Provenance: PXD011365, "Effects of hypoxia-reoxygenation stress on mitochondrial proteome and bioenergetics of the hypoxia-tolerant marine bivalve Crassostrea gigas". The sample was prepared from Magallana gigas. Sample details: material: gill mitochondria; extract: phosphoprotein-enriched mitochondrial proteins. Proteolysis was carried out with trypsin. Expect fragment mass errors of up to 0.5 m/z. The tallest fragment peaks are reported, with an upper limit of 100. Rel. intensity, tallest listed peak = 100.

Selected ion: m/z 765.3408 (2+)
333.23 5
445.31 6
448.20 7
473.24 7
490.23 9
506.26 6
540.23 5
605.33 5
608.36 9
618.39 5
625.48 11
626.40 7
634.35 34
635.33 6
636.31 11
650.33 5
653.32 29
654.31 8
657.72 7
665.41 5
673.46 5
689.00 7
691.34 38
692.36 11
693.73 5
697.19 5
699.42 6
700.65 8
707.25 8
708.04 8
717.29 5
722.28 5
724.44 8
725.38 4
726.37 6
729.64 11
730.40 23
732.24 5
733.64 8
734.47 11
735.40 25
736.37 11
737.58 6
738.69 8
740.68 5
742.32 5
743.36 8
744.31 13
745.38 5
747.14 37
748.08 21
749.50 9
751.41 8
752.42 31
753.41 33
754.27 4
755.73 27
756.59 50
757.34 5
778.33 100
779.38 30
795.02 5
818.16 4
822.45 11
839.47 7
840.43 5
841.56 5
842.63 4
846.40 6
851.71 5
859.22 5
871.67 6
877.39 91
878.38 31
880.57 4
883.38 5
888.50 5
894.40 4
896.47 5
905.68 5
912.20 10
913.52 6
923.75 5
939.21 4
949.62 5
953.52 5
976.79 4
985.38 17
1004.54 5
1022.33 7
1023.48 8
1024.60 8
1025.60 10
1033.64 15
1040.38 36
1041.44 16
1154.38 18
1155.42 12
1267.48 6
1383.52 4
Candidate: FDLNYVSGGEDGEK
Assignment confidence: 0.99
Chemical formula: C66H96N16O26; Theoretical neutral mass: 1528.6682 Da; Precursor mass error: -0.7 ppm; Matched intensity: 54%; Bond coverage: 10 of 13; Neutral mass: 1528.667 Da
Assignments:
333.23 y3
448.20 y4
473.24 b4-NH3
490.23 b4
634.35 y6
636.31 b5-NH3
653.32 b5
654.31 b5 isotope
691.34 y7
692.36 y7 isotope
724.44 a6
734.47 b6-H2O
735.40 b6-NH3
736.37 b6-NH3 isotope
752.42 b6
756.59 precursor-H2O^2
778.33 y8
779.38 y8 isotope
822.45 b7-NH3
839.47 b7
877.39 y9
878.38 y9 isotope
896.47 b8
953.52 b9
1023.48 y10-NH3
1040.38 y10
1041.44 y10 isotope
1154.38 y11
1155.42 y11 isotope
1383.52 b13